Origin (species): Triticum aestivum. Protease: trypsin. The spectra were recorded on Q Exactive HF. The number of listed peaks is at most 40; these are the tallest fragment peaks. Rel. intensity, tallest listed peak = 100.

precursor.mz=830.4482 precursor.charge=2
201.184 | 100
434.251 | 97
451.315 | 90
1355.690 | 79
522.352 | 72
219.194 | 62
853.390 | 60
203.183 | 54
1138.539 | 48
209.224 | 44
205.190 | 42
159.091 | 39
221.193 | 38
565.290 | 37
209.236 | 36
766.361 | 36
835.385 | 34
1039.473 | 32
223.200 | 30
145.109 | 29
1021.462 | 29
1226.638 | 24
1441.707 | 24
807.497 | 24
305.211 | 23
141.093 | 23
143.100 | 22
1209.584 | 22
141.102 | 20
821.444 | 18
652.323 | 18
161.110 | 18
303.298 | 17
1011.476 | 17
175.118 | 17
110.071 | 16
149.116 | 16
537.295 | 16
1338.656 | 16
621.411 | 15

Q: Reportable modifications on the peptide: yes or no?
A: Yes. Modification entry: an iTRAQ 8-plex tag on the N-terminus and an iTRAQ 8-plex tag on K9.

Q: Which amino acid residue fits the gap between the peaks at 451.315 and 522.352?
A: Observed 71.037, residue mass 71.037, matched to alanine (A).

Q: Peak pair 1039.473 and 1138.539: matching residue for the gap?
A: For a gap of 99.066, the match is valine (V), with residue mass 99.068.

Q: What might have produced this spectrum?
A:
#1 (itraq8)-EMSNSWVAK(itraq8) (0.99)

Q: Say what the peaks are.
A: b1+ (434.251) | y1+ (451.315) | y2+ (522.352) | b5+ (853.390) | b7+ (1138.539) | immonium W (159.091) | b2+ (565.290) | b4+ (766.361) | b5-H2O+ (835.385) | b6+ (1039.473) | b6-H2O+ (1021.462) | y8+ (1226.638) | y4+ (807.497) | whole tag (305.211) | b8+ (1209.584) | precursor-H2O++ (821.444) | b3+ (652.323) | a6+ (1011.476) | a2+ (537.295)

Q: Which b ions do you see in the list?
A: b1, b2, b3, b4, b5, b6, b7 and b8.

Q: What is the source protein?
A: Photosystem II repair protein PSB27-H1, chloroplastic (LOC123085784, A0A3B6HRA6), residues 105 to 113; number of other genes with the same peptide: 2.

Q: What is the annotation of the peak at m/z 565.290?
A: The peak at m/z 565.290 is assigned to b2+, which represents the first 2 residues (EM), charge 1+.

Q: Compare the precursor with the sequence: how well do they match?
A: The theoretical value, m/z 830.4529, yields a relative error of -5.6 ppm.